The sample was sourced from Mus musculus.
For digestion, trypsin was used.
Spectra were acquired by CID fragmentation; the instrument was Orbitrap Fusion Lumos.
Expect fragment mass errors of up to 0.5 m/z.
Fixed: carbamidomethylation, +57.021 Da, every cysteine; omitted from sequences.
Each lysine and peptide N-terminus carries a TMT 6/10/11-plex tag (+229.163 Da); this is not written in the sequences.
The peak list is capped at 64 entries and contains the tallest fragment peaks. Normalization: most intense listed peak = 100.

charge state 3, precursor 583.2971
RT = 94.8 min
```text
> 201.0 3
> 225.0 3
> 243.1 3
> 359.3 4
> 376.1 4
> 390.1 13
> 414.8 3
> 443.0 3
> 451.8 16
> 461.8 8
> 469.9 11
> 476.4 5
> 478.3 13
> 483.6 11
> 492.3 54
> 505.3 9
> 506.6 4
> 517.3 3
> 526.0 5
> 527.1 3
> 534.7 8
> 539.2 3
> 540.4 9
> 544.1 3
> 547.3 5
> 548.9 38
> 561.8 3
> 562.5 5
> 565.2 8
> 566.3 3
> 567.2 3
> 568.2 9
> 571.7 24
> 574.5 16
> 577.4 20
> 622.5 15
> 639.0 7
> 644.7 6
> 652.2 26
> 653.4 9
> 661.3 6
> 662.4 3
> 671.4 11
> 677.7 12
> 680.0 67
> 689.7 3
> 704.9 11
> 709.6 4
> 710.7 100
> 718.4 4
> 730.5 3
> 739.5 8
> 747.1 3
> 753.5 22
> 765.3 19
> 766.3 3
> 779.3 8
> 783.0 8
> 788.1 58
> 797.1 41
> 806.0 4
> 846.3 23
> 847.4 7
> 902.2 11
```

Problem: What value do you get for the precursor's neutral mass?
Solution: It is 1746.869 Da, since (m/z − 1.00728) × 3 gives that value.

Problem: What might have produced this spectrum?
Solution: VFANGQHLFDFSH, 99%

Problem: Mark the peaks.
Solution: 710.7 (y12²⁺) | 680.0 (b10²⁺) | 788.1 (b12-H2O²⁺) | 492.3 (b7²⁺) | 797.1 (b12²⁺) | 548.9 (b8²⁺) | 652.2 (y5) | 846.3 (b6) | 753.5 (b11²⁺) | 577.4 (p-H2O³⁺) | 765.3 (y6) | 451.8 (y7²⁺) | 622.5 (b9²⁺) | 390.1 (y3) | 902.2 (y7) | 505.3 (y4) | 653.4 (y5 13C) | 847.4 (b6 13C) | 661.3 (b4) | 476.4 (b2) | 547.3 (b3) | 718.4 (b5) | 766.3 (y6 13C) | 243.1 (y2) | 662.4 (b4 13C) | 225.0 (y2-H2O)